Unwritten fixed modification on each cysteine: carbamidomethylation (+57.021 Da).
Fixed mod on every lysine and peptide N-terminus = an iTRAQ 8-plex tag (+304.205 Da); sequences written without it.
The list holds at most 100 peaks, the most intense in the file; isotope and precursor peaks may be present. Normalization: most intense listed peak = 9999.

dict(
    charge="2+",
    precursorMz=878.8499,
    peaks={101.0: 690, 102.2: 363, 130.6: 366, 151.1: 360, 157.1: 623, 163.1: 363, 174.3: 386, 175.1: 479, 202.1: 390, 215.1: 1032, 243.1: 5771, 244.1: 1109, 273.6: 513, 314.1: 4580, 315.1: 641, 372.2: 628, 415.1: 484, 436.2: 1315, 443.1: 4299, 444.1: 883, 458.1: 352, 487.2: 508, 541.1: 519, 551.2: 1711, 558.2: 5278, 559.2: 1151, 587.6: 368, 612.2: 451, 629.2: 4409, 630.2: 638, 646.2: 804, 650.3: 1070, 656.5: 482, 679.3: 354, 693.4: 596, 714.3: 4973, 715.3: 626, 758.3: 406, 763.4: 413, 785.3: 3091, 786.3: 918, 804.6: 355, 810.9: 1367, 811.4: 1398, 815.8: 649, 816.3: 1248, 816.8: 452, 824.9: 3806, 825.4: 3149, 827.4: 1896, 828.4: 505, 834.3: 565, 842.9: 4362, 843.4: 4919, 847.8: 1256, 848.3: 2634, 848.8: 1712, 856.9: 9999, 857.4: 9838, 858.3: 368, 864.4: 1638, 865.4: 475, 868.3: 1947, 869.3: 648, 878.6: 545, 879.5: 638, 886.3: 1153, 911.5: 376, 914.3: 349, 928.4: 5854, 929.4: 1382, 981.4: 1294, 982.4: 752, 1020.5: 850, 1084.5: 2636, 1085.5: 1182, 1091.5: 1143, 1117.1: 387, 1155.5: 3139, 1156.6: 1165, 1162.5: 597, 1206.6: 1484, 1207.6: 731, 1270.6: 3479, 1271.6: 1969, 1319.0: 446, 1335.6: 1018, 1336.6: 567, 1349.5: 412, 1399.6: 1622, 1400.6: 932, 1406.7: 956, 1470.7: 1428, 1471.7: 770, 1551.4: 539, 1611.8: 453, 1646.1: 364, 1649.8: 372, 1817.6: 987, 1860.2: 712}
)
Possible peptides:
* T(+79.97)DP(+15.99)EERANM(+15.99)DY, highly likely
PTMs: phosphorylation on T1, oxidation on P3 and oxidation on M9
Chemical formula: C61[13C]7H106N18[15N]O31PS
Mass error: -6.4 ppm
Matched intensity: 22%
Order not shown by the fragments: T1-P3, M9-Y11
Explained peaks:
| m/z | ion |
|---|---|
| 444.1 | y3+ |
| 558.2 | y4+ |
| 629.2 | y5+ |
| 785.3 | y6+ |
| 914.3 | y7+ |
| 714.3 | b3+ |
| 843.4 | b4+ |
| 541.1 | y4-NH3+ |
| 612.2 | y5-NH3+ |
| 825.4 | b4-H2O+ |
| 551.2 | b7-H3PO4++ |
| 559.2 | y4+ isotope |
| 630.2 | y5+ isotope |
| 715.3 | b3+ isotope |
| 786.3 | y6+ isotope |

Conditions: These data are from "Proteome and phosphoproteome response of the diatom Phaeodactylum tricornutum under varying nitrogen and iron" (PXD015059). organism=Phaeodactylum tricornutum. Conditions of this sample: material: cells; fraction: fraction 4. Instrument = LTQ Orbitrap Velos. The fragment scans are low resolution (about ±0.5 m/z).